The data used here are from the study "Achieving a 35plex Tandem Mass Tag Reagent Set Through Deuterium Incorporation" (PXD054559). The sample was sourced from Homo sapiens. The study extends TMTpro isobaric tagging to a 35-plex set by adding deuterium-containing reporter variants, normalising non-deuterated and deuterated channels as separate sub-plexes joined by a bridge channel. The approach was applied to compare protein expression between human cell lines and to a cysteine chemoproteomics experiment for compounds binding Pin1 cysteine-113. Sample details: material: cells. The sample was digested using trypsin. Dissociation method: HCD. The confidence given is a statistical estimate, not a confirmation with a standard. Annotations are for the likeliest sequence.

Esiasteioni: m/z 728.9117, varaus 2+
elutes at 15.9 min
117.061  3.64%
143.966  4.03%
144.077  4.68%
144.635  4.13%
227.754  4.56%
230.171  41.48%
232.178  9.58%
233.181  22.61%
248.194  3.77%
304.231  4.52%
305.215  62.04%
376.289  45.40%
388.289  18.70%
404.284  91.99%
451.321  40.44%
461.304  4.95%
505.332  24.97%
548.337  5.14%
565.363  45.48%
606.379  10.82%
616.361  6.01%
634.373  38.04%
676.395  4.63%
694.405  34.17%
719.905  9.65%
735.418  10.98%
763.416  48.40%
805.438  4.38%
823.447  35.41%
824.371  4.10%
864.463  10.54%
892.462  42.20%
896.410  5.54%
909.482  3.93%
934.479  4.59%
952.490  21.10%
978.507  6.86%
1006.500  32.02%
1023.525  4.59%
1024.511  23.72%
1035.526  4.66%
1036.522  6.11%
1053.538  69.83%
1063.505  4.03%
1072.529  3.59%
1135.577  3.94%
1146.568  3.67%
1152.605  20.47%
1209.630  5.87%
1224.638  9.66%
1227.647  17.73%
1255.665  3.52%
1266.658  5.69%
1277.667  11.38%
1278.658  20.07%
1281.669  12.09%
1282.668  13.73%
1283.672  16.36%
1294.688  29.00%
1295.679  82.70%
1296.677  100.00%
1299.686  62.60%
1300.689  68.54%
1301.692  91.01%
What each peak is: 451.321 y1 +K[+304.2071]; 565.363 y2 +N; 694.405 y3 +E; 823.447 y4 +E; 952.490 y5 +E; 1053.538 y6 +T; 404.284 b1 +[+304.2071]-V; 505.332 b2 +T; 634.373 b3 +E; 763.416 b4 +E; 892.462 b5 +E; 1006.500 b6 +N; 548.337 y2-NH3; 676.395 y3-H2O; 805.438 y4-H2O; 934.479 y5-H2O; 1035.526 y6-H2O; 616.361 b3-H2O; 376.289 a1; 606.379 a3; 735.418 a4; 864.463 a5; 978.507 a6; 719.905 parent-H2O++; 305.215 tag ion
Top candidate: [+304.2071]-VTEEENK[+304.2071] - 0.99
Formula: C50[13C]14H107N11[15N]4O22; Calculated monoisotopic mass: 1455.8066 Da; Intensity explained: 48%; Backbone bonds with an ion: 6 of 6; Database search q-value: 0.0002; Precursor neutral mass: 1455.809 Da; Residues whose order the peaks leave open: none